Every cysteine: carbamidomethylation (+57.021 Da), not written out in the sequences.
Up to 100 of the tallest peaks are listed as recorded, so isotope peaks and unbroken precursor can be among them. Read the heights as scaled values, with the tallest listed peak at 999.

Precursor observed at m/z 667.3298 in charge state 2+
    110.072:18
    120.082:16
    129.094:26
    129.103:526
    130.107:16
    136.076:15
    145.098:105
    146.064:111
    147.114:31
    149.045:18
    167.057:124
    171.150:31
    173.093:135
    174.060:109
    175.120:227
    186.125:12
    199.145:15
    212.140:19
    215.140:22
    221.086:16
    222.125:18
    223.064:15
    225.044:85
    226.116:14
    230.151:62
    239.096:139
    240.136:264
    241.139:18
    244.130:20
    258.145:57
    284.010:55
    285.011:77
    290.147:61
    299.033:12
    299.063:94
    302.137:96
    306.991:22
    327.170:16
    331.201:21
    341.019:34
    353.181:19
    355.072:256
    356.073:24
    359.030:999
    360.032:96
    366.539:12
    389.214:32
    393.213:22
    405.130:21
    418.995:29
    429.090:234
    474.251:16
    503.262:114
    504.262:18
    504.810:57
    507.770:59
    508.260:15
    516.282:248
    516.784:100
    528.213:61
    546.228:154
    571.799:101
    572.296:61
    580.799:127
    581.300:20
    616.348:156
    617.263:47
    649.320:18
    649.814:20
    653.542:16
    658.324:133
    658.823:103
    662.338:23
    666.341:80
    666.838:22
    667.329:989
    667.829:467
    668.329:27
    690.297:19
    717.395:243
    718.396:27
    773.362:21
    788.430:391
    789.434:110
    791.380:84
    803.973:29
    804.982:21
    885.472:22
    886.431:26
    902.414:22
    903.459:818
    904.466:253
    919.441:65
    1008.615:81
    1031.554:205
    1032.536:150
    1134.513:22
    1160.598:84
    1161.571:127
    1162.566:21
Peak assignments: 175.120 y1 +R, 290.147 y2 +D, 389.214 y3 +V, 503.262 y4 +N, 616.348 y5 +L, 717.395 y6 +T, 788.430 y7 +A, 903.459 y8 +D, 1031.554 y9 +K, 516.282 y9^2+, 1160.598 y10 +E, 580.799 y10^2+, 174.060 b1 +[+42.0106]-M, 546.228 b4 +EKD, 617.263 b5 +A, 886.431 y8-NH3, 507.770 y9-NH3^2+, 571.799 y10-H2O^2+, 528.213 b4-H2O, 146.064 a1, 658.324 precursor-H2O^2+, 667.329 precursor^2+, 145.098 int(AT-CO), 173.093 int(AT), 215.140 int(TL), 230.151 int(EK-CO), 240.136 int(EK-H2O), 244.130 int(KD), 258.145 int(EK), 241.139 int(EK-H2O) 13C, 504.262 y4 13C, 516.784 y9^2+ 13C, 572.296 y10-H2O^2+ 13C, 581.300 y10^2+ 13C, 658.823 precursor-H2O^2+ 13C, 667.829 precursor^2+ 13C, 668.329 precursor^2+ 13C2, 718.396 y6 13C, 789.434 y7 13C, 904.466 y8 13C
Proposed sequence: [+42.0106]-MEKDATLNVDR
Conf.: almost certain, 99%
Also possible: nothing close
Mods: acetylation on the N-terminus; Elemental formula: C54H92N16O21S; Calculated mass: 1332.6344 Da; Precursor error: +8.0 ppm; Explained intensity: 60%; From protein: Rho GTPase-activating protein 7 (DLC1, Q96QB1); Protein's organism: Homo sapiens; Observed mass: 1332.645 Da

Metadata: Biological source: Homo sapiens. Fragmentation: HCD.